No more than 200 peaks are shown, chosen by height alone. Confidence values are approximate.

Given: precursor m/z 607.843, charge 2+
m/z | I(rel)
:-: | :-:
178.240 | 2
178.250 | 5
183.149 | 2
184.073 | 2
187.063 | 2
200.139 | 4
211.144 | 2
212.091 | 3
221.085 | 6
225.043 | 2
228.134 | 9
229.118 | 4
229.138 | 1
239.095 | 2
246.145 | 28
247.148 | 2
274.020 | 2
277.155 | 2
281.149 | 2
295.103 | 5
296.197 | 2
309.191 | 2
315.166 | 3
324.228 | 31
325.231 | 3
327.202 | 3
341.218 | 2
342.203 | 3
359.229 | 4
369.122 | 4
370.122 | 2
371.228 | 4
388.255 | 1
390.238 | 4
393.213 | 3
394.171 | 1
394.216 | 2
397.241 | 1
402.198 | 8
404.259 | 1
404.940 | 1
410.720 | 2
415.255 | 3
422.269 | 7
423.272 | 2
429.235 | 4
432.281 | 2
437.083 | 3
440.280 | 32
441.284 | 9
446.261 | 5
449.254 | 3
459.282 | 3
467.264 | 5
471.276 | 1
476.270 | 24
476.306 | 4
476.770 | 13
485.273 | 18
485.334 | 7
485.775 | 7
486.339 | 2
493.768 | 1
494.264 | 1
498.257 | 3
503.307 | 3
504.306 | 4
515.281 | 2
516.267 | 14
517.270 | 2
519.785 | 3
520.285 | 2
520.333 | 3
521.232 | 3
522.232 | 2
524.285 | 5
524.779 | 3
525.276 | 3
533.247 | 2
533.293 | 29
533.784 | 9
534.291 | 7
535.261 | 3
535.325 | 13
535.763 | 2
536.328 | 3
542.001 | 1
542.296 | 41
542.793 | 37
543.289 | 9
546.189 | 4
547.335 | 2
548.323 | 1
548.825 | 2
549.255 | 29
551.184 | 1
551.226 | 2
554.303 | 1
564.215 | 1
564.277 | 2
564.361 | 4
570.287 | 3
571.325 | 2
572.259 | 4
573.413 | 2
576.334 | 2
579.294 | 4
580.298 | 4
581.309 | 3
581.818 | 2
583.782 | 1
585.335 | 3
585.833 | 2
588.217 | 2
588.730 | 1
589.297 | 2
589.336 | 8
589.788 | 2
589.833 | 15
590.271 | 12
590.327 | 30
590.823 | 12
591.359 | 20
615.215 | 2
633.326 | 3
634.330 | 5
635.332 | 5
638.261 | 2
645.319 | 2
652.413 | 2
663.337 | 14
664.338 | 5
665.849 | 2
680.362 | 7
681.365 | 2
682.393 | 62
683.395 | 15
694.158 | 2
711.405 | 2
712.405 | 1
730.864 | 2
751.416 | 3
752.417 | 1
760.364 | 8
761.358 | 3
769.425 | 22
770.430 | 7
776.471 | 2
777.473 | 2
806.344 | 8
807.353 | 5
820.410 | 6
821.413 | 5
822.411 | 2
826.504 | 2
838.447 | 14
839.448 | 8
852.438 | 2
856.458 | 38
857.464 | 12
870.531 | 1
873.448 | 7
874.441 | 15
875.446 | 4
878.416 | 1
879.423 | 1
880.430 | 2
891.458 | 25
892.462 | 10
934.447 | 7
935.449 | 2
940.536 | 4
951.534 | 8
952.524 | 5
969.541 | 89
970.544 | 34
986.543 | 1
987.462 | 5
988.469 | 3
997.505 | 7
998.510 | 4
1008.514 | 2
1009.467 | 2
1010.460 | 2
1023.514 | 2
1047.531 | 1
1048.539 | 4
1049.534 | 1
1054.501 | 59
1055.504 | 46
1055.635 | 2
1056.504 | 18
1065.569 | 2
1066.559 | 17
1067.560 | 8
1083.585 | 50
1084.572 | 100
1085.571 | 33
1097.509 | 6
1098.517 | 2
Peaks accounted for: {"246.145": "y2", "359.229": "y3", "446.261": "y4", "533.293": "y5", "680.362": "y6", "891.458": "y8", "211.144": "b2", "324.228": "b3", "535.325": "b5", "682.393": "b6", "769.425": "b7", "856.458": "b8", "969.541": "b9", "1083.585": "b10", "228.134": "y2-H2O", "229.118": "y2-NH3", "341.218": "y3-H2O", "342.203": "y3-NH3", "429.235": "y4-NH3", "515.281": "y5-H2O", "516.267": "y5-NH3", "663.337": "y6-NH3", "873.448": "y8-H2O", "1084.572": "y10-NH3", "751.416": "b7-H2O", "838.447": "b8-H2O", "951.534": "b9-H2O", "1065.569": "b10-H2O", "1066.559": "b10-NH3", "183.149": "a2", "315.166": "internal-SLN", "402.198": "internal-SSLN", "229.138": "y2-H2O 13C", "247.148": "y2 13C", "325.231": "b3 13C", "517.270": "y5-NH3 13C", "536.328": "b5 13C", "664.338": "y6-NH3 13C", "681.365": "y6 13C", "683.395": "b6 13C", "752.417": "b7-H2O 13C", "770.430": "b7 13C", "839.448": "b8-H2O 13C", "857.464": "b8 13C", "892.462": "y8 13C", "970.544": "b9 13C", "1067.560": "b10-NH3 13C", "1085.571": "y10-NH3 13C"}
ID: LPLPNFSSLNL
Estimated confidence: 95%
PTMs: none
Chemical formula: C57H91N13O16
From protein: Vimentin (VIM, P08670)
Residues: 413-423
Residues the ladder does not order: L1-P2, P4-N5

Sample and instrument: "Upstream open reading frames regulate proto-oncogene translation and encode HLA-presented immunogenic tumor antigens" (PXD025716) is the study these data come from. The sample material stems from Homo sapiens. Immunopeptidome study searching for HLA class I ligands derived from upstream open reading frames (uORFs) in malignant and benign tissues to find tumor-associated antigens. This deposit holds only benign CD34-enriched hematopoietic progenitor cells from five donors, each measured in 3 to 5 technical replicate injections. The sample: material: CD34-enriched hematopoietic progenitor cells from mobilized blood; clinical group: benign (no hematological malignancy); extract: HLA class I peptides (W6/32 immunoaffinity); method: nano-LC-MS/MS, Orbitrap Fusion Lumos, CID, positive. Digestion enzyme: none used. Acquired with CID fragmentation.